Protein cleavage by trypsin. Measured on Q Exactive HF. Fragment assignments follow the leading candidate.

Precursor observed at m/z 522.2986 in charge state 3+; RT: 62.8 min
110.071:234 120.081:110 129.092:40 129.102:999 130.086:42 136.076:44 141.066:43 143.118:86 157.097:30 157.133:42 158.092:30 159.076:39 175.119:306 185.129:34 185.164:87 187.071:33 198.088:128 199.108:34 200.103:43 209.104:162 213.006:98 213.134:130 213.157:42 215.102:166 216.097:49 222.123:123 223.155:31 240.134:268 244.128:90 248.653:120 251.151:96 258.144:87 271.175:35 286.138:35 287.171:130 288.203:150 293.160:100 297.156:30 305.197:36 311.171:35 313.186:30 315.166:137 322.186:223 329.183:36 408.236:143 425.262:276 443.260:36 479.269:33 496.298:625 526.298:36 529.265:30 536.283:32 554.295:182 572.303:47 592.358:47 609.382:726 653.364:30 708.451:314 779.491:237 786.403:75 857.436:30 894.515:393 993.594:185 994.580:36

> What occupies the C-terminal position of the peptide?
R (arginine).

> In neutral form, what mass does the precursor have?
Evaluating 3 × (m/z − 1.00728) gives 1563.874 Da.

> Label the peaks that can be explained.
175.119 y1; 288.203 y2; 425.262 y3; 213.134 y3²⁺; 496.298 y4; 248.653 y4²⁺; 609.382 y5; 305.197 y5²⁺; 708.451 y6; 779.491 y7; 894.515 y8; 993.594 y9; 258.144 b2; 329.183 b3; 572.303 b6; 786.403 b8; 857.436 b9; 158.092 y1-NH3; 271.175 y2-NH3; 408.236 y3-NH3; 479.269 y4-NH3; 592.358 y5-NH3; 240.134 b2-H2O; 311.171 b3-H2O; 554.295 b6-H2O; 653.364 b7-H2O; 526.298 b11-H2O²⁺; 129.102 internal GV-CO; 141.066 internal AS-H2O; 157.097 internal GV; 157.133 internal LA-CO; 159.076 internal AS; 185.129 internal LA; 187.071 internal DA; 198.088 internal ASG-H2O; 209.104 internal AH; 215.102 internal VD; 216.097 internal ASG; 223.155 internal HI-CO; 244.128 internal SGV; 251.151 internal HI; 286.138 internal VDA; 287.171 internal KAS; 315.166 internal ASGV; 322.186 internal LAH; 110.071 immonium H

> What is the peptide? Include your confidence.
EKASGVVDAVLAHIR
P(correct): 0.99

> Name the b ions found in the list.
b2, b3, b6, b8 and b9.

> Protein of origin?
Histone family protein DNA-binding protein (HYPDE_28758, N0BA69, Hyphomicrobium denitrificans), residues 19 to 33.